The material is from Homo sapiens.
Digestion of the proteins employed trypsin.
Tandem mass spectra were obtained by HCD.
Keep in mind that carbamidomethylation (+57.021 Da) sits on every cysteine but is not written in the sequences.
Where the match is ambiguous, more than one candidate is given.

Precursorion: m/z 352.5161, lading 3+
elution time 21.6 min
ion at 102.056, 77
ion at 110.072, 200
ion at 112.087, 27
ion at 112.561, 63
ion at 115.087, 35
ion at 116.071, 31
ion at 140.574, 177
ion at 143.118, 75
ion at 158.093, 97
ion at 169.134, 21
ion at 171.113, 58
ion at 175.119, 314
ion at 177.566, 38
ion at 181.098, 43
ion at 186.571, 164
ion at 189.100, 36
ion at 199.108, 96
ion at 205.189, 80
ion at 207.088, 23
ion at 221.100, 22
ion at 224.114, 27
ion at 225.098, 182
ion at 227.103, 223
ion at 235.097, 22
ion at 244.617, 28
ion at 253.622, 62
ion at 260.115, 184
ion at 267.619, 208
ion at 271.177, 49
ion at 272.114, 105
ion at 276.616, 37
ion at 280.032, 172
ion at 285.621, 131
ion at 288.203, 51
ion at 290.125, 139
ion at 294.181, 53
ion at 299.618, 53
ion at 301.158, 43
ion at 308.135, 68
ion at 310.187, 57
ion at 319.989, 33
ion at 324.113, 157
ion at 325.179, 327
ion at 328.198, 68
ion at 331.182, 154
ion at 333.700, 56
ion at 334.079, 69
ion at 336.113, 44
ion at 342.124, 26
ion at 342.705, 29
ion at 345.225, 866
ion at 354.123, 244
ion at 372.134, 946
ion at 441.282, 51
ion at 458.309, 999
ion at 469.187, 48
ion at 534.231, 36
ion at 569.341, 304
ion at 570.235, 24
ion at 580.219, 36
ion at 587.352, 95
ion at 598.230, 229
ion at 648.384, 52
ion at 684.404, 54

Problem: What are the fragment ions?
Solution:
- imm(E), 102.056
- imm(H), 110.072
- imm(R-NH3), 112.087
- internal LG-CO, 143.118
- y(1)-NH3, 158.093
- internal LG, 171.113
- y(1), 175.119
- b(3)-H2O 2+, 177.566
- b(3) 2+, 186.571
- internal PE-CO, 199.108
- b(2)-H2O, 207.088
- b(2), 225.098
- internal PE, 227.103
- b(4) 2+, 235.097
- y(2)-NH3, 271.177
- y(2), 288.203
- y(5) 2+, 294.181
- b(5) 2+, 299.618
- b(3)-CH4SO, 308.135
- y(3)-NH3, 328.198
- parent-CH4SO 3+, 331.182
- y(6)-H2O 2+, 333.700
- y(6) 2+, 342.705
- y(3), 345.225
- b(3)-H2O, 354.123
- b(3), 372.134
- y(4)-NH3, 441.282
- y(4), 458.309
- b(4), 469.187
- b(5)-CH4SO, 534.231
- y(5)-H2O, 569.341
- a(5), 570.235
- b(5)-H2O, 580.219
- y(5), 587.352
- b(5), 598.230
- y(6), 684.404

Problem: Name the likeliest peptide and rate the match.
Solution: {"HSM(ox)PELGLR": 0.99}